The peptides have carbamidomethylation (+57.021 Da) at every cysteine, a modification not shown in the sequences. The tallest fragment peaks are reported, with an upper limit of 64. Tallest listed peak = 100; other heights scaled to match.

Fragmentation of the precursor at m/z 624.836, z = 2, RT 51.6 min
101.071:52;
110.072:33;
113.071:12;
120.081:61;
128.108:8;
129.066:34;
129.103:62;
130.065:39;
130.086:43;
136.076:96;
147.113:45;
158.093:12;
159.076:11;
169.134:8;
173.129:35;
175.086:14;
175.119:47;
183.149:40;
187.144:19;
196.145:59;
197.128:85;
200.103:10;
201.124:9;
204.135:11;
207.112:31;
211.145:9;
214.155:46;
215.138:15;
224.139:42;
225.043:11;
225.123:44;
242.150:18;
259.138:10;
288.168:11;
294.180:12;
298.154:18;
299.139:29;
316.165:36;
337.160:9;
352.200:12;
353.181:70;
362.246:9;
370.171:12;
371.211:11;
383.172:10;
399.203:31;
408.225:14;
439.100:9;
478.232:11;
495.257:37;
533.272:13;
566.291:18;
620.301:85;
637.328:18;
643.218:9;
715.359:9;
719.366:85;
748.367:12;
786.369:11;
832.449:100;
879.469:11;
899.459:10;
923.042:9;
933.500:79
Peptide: QLQLQ(+0.98)AASNFK - 0.85; QLQLQAASNFK at M+1 - 0.05; QLQ(+0.98)LQAASNFK - 0.05
Modifications: deamidation on Q5
Molecular formula: C55H89N15O18
Monoisotopic mass: 1247.6510 Da
Protein match: Casein kinase II subunit beta (CSNK2B, P67870)
Precursor neutral mass: 1247.657 Da
Stretches of unproven order: Q1-L2, L4-Q5
Identified fragments under the best match: {"y1 +K": 147.113, "y2 +F": 294.180, "y3 +N": 408.225, "y4 +S": 495.257, "y5 +A": 566.291, "y6 +A": 637.328, "y8 +LQ(+0.98)": 879.469, "b2 +QL": 242.150, "y1-H2O": 129.103, "y1-NH3": 130.086, "y4-NH3": 478.232, "y6-NH3": 620.301, "y7-H2O": 748.367, "b2-H2O": 224.139, "b2-NH3": 225.123, "b3-H2O": 352.200, "b3-NH3": 353.181, "a1": 101.071, "a2": 214.155, "imm. F": 120.081}

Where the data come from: Origin (species): Homo sapiens. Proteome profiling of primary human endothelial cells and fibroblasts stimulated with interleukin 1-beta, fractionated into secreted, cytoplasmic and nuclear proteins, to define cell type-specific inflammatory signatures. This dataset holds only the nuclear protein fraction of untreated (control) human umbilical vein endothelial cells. Sample conditions: strain: primary human umbilical vein endothelial cells (HUVEC); material: cells; extract: nuclear protein fraction; treatment: untreated control; method: Q Exactive, data-dependent label-free. Fragmented by HCD.